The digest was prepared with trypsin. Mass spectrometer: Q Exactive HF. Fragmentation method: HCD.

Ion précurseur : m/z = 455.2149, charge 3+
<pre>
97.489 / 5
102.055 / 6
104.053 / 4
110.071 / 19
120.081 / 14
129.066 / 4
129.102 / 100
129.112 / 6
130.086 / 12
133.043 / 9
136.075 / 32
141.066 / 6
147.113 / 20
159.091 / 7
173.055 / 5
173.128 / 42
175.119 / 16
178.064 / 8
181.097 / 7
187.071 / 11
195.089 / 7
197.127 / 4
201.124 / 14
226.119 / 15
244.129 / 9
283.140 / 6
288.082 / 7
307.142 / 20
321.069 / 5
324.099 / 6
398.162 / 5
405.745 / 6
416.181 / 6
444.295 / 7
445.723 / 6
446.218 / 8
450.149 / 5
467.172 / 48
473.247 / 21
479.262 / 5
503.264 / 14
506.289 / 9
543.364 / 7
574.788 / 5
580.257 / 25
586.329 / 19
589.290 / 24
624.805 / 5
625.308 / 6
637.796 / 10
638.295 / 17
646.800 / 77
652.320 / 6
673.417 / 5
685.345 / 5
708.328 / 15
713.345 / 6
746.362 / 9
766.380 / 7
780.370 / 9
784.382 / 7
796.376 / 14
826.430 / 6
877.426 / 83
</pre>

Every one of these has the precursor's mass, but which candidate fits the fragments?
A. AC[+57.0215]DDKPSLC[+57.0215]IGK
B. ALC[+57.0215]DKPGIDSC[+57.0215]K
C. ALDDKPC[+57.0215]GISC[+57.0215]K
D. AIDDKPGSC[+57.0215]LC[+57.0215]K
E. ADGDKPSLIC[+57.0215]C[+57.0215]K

Answer: E

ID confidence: firm, 99%
Peaks accounted for:
- y(1)-H2O, 129.102
- y(7), 877.426
- y(11)++, 646.800
- y(3), 467.172
- int SL-CO, 173.128
- y(4), 580.257
- y(10)++, 589.290
- y(2), 307.142
- y(1), 147.113
- y(11)-NH3++, 638.295
- y(8)++, 503.264
- int SL, 201.124
- y(1)-NH3, 130.086
- b(2), 187.071
- y(11)-H2O++, 637.796
- y(6), 780.370
- immonium C(cam), 133.043
- int DK, 244.129
- b(8), 784.382
- b(8)-H2O, 766.380
- int DGD, 288.082
- int C[+57.0215]C[+57.0215], 321.069
- y(3)-NH3, 450.149
- int DG, 173.055